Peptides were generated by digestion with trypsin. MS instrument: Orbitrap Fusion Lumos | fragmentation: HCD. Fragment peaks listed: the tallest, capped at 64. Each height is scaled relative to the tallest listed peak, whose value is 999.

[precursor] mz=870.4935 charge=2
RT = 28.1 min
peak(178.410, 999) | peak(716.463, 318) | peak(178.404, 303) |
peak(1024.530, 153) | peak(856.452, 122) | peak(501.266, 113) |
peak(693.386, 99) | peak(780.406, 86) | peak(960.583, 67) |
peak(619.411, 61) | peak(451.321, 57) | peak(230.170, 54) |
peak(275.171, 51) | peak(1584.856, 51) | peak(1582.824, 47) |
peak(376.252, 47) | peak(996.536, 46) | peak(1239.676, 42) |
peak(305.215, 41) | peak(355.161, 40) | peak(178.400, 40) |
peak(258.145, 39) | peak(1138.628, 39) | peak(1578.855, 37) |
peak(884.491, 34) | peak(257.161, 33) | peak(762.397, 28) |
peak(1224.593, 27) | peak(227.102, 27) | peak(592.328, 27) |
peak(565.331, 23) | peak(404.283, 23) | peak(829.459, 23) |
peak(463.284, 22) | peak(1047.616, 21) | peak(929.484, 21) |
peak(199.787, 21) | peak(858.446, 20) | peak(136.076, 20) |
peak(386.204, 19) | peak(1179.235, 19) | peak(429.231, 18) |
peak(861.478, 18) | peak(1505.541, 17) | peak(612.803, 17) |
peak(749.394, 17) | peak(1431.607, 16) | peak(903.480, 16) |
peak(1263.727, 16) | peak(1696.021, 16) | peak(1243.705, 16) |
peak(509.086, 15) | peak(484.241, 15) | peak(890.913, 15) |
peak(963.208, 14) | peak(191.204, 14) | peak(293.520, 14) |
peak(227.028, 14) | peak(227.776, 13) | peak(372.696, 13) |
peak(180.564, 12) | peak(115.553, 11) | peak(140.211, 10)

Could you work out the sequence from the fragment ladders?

From precursor m/z 870.4935 and charge 2+, the neutral mass comes to 1738.972 Da.

y ions read from the C-terminal end; the starting point is water plus a proton (19.018):
y1 451.321: +432.303 = K(+304.21)
y3 619.411: +168.090 = maybe A + P; order not shown
y4 716.463: +97.052 = P
y6 960.583: +244.120 = maybe F + P, or L/I + M; order not shown
y7 1047.616: +87.033 = S
End of the y ladder to MH+: 692.36 = a gap (residues unknown)

b ions in order from the N-terminus, measured from a proton (1.007):
b1 376.252: +375.245 = A with the terminal +304.21
b2 463.284: +87.032 = S
b3 592.328: +129.044 = E
b5 780.406: +188.078 = maybe G + M, or S + T; order not shown
b7 1024.530: +244.124 = maybe F + P, or L/I + M; order not shown

The complement of y 1047.616 lies 101.04 from b 592.328: T

Putting the steps together: [TMTpro]-ASETS{244.124}P{168.090}K[TMTpro]. This is not a full sequence.

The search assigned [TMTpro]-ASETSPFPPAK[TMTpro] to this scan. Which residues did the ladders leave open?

The gap of 244.124 is PF, calculated 244.121.
The gap of 168.090 is PA, calculated 168.090.
Whole peptide: calculated 1738.975 Da, measured 1738.972.

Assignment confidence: 0.99
Labelled peaks: intact tag at 305.22, b1 at 376.25, y1 at 451.32, b2 at 463.28, b3 at 592.33, y3 at 619.41, y4 at 716.46, b5-H2O at 762.40, b5 at 780.41, y6 at 960.58, a7 at 996.54, b7 at 1024.53, y7 at 1047.62